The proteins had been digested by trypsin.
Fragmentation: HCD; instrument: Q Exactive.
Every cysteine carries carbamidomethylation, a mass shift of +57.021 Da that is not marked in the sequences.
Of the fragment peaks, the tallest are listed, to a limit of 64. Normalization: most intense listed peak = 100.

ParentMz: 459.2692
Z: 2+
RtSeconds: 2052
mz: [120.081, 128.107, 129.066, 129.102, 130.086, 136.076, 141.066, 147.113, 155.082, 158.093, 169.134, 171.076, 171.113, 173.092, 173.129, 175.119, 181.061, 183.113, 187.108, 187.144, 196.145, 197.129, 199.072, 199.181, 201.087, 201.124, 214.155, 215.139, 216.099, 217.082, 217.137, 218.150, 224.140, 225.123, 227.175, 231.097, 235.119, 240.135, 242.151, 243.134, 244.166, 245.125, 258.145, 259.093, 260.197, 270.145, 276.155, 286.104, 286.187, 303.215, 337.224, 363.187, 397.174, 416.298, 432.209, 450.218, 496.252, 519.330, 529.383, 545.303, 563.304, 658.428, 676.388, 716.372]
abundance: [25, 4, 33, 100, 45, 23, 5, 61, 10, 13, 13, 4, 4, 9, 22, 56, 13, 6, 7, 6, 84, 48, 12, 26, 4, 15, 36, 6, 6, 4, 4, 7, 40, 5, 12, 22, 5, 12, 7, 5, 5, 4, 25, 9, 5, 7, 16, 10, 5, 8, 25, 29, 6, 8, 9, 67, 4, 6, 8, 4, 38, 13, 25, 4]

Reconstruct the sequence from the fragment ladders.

Precursor: m/z 459.2692; charge: 2+; neutral mass: 916.524 Da.

The y ladder begins at 19.018 (water plus a proton) and is read from the C-terminus:
y1 147.113: +128.095 = K
y2 276.155: +129.042 = E
y3 363.187: +87.032 = S
y4 450.218: +87.031 = S
y5 563.304: +113.086 = L/I
y6 676.388: +113.084 = L/I
Subtract the last y ion from the whole peptide (MH+): 241.14 = a gap consistent with L/I + Q

Combined: <241.14>LLSSEK. These steps give only the mass of each gap. L stands for leucine or isoleucine, which have the same mass.

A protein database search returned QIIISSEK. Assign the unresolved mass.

QI accounts for the 241.14 gap (calc. 241.143).
Its calculated mass is 916.523 Da, and the precursor gives 916.524.

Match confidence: 0.99
Identified fragments:
129.102: y1-H2O
130.086: y1-NH3
147.113: y1
214.155: a2
224.140: b2-H2O
225.123: b2-NH3
242.151: b2
258.145: y2-H2O
276.155: y2
337.224: b3-H2O
363.187: y3
432.209: y4-H2O
450.218: y4
563.304: y5
676.388: y6